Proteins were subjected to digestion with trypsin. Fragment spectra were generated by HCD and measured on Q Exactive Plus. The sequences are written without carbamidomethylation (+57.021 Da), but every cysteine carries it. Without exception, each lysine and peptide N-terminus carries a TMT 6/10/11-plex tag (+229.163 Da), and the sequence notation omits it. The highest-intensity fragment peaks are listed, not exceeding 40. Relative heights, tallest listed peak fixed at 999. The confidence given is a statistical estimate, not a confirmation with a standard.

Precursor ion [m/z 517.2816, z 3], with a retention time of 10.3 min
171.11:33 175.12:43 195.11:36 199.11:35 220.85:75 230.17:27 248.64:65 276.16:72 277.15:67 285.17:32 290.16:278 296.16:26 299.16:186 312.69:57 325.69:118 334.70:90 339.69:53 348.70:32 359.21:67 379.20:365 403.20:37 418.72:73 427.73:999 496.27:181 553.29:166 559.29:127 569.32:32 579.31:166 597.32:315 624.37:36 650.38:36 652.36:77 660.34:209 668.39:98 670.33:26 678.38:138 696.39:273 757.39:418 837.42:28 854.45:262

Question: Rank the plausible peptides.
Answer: EHTVPPTGVNNR - high

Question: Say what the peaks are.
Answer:
m/z 175.12: y1+
m/z 403.20: y3+
m/z 559.29: y5+
m/z 660.34: y6+
m/z 757.39: y7+
m/z 379.20: y7++
m/z 854.45: y8+
m/z 427.73: y8++
m/z 359.21: b1+
m/z 496.27: b2+
m/z 248.64: b2++
m/z 597.32: b3+
m/z 299.16: b3++
m/z 696.39: b4+
m/z 348.70: b4++
m/z 837.42: y8-NH3+
m/z 418.72: y8-H2O++
m/z 579.31: b3-H2O+
m/z 290.16: b3-H2O++
m/z 678.38: b4-H2O+
m/z 339.69: b4-H2O++
m/z 569.32: a3+
m/z 668.39: a4+
m/z 171.11: int(PT-CO)
m/z 195.11: int(PP)
m/z 199.11: int(PT)
m/z 296.16: int(PPT)
m/z 230.17: cleaved tag

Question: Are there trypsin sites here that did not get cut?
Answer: None.

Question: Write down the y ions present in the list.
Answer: y1, y3, y5, y6, y7 and y8.

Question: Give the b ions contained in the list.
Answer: b1, b2, b3 and b4.